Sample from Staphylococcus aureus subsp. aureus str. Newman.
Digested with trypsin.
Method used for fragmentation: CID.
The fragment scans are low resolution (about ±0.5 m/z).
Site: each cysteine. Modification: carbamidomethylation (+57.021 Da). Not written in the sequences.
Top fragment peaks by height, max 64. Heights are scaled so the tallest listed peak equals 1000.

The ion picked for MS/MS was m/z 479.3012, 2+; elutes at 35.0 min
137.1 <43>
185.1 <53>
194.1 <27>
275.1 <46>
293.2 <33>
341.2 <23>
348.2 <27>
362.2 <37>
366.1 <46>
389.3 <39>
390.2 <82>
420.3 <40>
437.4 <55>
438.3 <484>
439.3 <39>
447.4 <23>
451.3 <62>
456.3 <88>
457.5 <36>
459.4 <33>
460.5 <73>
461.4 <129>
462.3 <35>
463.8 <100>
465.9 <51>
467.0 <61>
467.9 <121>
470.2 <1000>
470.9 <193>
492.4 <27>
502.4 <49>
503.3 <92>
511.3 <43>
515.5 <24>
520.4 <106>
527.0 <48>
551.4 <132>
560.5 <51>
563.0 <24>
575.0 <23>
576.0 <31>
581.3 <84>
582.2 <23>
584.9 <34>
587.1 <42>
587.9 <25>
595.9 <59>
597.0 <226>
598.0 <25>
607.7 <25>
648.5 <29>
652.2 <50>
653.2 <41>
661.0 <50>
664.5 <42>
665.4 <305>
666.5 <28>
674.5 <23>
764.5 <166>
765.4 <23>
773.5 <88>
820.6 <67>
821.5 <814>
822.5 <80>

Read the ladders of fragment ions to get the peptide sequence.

The 2+ precursor at m/z 479.3012 corresponds to a neutral mass of 956.588 Da.

Take water plus a proton (19.018) as the start and read the y series from the C-terminus:
y(n) 341.2: +322.2 = a gap of unknown composition
y(n) 438.3: +97.1 = P
y(n) 551.4: +113.1 = L/I
y(n) 665.4: +114.0 = N
y(n) 764.5: +99.1 = V
y(n) 821.5: +57.0 = G
Spacing between the final y ion and MH+: 136.1 = a gap of unknown composition

Here is the b series, read from the N-terminus and starting from a proton (1.007):
b(n) 194.1: +193.1 = a gap of unknown composition
b(n) 293.2: +99.1 = V
b(n) 520.4: +227.2 = a gap that could be A + R, or K/Q + V, or L/I + N
b(n) 674.5: +154.1 = a gap that could be G + P
b(n) 773.5: +99.0 = V
What is left from the last b ion to MH+ less water: 166.1 = a gap of unknown composition

From b 674.5, y 341.2 and the neutral mass: 57.1 = G

From these steps alone: [136.1 Da]GVNLPGV[166.1 Da]. Leu and Ile weigh the same, so both are written L.

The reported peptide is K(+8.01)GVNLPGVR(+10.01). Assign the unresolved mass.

136.1 = K(+8.01) (calculated 136.109)
166.1 = R(+10.01) (calculated 166.109)
Its calculated mass is 956.589 Da, and the precursor gives 956.588.

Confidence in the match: 99%
Fragment ions:
- y3+, 341.2
- y4+, 438.3
- y5+, 551.4
- y6+, 665.4
- y7+, 764.5
- y8+, 821.5
- b2+, 194.1
- b3+, 293.2
- b5+, 520.4
- b7+, 674.5
- b8+, 773.5
- y4-H2O+, 420.3
- b4-H2O+, 389.3
- b4-NH3+, 390.2
- b5-H2O+, 502.4
- b5-NH3+, 503.3
- precursor-H2O++, 470.2
- y4+ isotope, 439.3
- y6+ isotope, 666.5
- y7+ isotope, 765.4
- y8+ isotope, 822.5